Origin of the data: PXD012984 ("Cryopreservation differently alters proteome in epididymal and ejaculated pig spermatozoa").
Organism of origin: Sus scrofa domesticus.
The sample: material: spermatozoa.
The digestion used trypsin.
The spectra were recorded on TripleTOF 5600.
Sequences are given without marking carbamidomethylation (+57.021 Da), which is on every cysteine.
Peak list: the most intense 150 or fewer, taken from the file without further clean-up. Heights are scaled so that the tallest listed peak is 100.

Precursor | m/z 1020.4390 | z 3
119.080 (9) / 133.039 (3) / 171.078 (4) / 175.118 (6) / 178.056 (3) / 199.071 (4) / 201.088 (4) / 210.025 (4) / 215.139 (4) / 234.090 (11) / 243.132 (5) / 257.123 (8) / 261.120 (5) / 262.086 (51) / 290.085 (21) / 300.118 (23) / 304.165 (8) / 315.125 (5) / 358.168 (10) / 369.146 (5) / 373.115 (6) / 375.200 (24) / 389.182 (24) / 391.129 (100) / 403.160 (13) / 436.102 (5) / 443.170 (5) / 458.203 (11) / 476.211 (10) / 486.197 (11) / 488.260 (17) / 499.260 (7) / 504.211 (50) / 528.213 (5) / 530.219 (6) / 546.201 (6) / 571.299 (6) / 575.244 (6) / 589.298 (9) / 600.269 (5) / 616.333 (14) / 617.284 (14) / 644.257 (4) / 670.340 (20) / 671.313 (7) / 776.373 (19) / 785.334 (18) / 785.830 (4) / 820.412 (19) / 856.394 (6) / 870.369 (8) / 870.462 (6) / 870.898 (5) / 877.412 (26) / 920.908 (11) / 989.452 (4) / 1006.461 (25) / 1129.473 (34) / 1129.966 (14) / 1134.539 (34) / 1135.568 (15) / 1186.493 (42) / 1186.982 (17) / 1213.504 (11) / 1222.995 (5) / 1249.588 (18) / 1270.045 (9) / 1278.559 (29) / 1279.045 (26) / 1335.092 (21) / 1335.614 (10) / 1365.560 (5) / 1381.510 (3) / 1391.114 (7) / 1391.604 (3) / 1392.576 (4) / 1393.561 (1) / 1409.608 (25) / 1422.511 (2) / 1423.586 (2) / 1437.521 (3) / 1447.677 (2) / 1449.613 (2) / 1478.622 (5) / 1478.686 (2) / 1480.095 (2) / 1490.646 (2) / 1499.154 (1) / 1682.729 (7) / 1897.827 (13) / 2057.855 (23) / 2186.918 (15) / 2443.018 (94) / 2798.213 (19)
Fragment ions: y1 +R = 175.12 | y2 +E = 304.17 | y3 +A = 375.20 | y5 +QI = 616.33 | y6 +C = 776.37 | y7 +T = 877.41 | y8 +E = 1006.46 | y9 +K = 1134.54 | y10 +D = 1249.59 | y11 +C = 1409.61 | y12++ +C = 785.33 | y13 +I = 1682.73 | y14++ +G = 870.37 | y15++ +T = 920.91 | y16 +G = 1897.83 | y17 +C = 2057.86 | y18 +E = 2186.92 | y19++ +A = 1129.47 | y20++ +N = 1186.49 | y21 +A = 2443.02 | y22++ +I = 1278.56 | y23++ +L = 1335.09 | y24 +E = 2798.21 | b2 +TC = 262.09 | b3 +E = 391.13 | b4 +L = 504.21 | b5 +I = 617.28 | b14 = 1490.65 | y3-NH3 = 358.17 | y8-NH3 = 989.45 | y11-NH3 = 1392.58 | y22-NH3++ = 1270.05 | y24-NH3++ = 1391.11 | b3-H2O = 373.12 | b4-H2O = 486.20 | b8-NH3 = 856.39 | b21-H2O++ = 1213.50 | a2 = 234.09 | a5 = 589.30 | int. AE = 201.09 | int. EL-CO = 215.14 | int. EL = 243.13 | int. ANA = 257.12 | y12++ iso1 = 785.83 | y19++ iso1 = 1129.97 | y24-NH3++ iso1 = 1391.60
Assignment: TCELIANAECGTGICCDKETCQIAER
Assignment confidence: 99%
Modified residues: only the fixed ones | Calculated monoisotopic mass: 3058.2923 Da | Matched intensity: 70% | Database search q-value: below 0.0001 | Protein match: A disintegrin and metallopeptidase domain 3-like (LOC100049687, A0A4X1VVS6) | Position in protein: 426-451 | Protein's organism: Sus scrofa | Stretches of unproven order: T1-C2, Q22-I23